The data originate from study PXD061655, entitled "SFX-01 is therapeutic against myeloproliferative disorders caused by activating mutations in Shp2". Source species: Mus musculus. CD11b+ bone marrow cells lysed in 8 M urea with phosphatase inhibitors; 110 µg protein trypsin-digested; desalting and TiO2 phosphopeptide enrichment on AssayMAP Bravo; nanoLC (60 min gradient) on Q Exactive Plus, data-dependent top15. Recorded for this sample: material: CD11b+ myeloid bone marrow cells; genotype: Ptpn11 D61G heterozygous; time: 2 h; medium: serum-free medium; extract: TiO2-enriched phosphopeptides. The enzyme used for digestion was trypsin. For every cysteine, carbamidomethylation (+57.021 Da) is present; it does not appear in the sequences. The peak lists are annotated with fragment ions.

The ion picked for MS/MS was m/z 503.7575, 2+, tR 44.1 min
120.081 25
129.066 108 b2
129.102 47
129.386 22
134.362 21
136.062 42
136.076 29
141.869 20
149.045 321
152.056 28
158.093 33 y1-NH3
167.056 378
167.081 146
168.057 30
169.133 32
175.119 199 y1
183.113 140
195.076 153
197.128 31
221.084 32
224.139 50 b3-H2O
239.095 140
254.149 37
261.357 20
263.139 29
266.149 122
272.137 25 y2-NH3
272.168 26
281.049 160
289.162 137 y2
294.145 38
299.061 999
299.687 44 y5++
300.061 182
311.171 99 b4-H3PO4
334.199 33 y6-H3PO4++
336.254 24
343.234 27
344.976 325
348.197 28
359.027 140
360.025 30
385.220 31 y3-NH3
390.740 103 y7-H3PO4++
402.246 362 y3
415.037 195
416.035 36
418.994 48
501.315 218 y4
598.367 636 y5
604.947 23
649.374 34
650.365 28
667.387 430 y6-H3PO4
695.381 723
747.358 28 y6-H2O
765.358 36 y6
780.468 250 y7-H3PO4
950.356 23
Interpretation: GAIS[+79.9663]PVLNR
Confidence in the match: 99%
Lower-ranked matches: -
PTMs: phosphorylation on S4 | Formula: C40H72N13O15P | Calculated monoisotopic mass: 1005.5008 Da | Precursor mass error: -0.4 ppm | Explained intensity: 36% | Backbone bonds with an ion: 7 of 8 | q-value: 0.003 | Taxon: Mus musculus | Precursor neutral mass: 1005.500 Da